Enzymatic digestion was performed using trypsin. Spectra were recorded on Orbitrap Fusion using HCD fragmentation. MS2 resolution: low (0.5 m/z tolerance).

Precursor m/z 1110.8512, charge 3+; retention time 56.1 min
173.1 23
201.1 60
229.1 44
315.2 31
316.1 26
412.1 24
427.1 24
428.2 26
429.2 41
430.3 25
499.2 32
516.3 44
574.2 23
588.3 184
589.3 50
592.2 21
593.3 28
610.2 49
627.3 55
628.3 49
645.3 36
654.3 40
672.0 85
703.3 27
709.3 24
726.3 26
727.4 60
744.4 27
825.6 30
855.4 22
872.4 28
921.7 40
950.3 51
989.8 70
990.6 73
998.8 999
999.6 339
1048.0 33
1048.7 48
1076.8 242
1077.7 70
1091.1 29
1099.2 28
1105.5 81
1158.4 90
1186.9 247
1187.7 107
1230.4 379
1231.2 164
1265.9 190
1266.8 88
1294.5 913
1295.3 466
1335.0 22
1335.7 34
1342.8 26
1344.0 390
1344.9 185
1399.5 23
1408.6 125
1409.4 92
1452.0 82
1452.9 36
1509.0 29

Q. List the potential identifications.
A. AENNSEVGASGYGVPGPTWDRGANLKDYYSR
Estimated confidence: secure

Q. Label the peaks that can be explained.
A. a2 at 173.1; b2 at 201.1; b3 at 315.2; b4-NH3 at 412.1; b4 at 429.2; b5-NH3 at 499.2; b5 at 516.3; y4 at 588.3; y4 isotope at 589.3; b6-H2O at 627.3; b6 at 645.3; y11++ at 672.0; y5 at 703.3; b7-H2O at 726.3; b7-NH3 at 727.4; b7 at 744.4; b9-NH3 at 855.4; b9 at 872.4; y15++ at 921.7; y16++ at 950.3; y17++ at 998.8; y18++ at 1048.0; y19++ at 1076.8; y20++ at 1158.4; y21++ at 1186.9; y22++ at 1230.4; y23++ at 1265.9; y24++ at 1294.5; b14 at 1335.7; y11 at 1342.8; y25++ at 1344.0; y26++ at 1408.6; y27++ at 1452.0; y28++ at 1509.0

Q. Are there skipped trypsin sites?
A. The count is 2, after R21 and K26.

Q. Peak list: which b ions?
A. b2, b3, b4, b5, b6, b7, b9 and b14.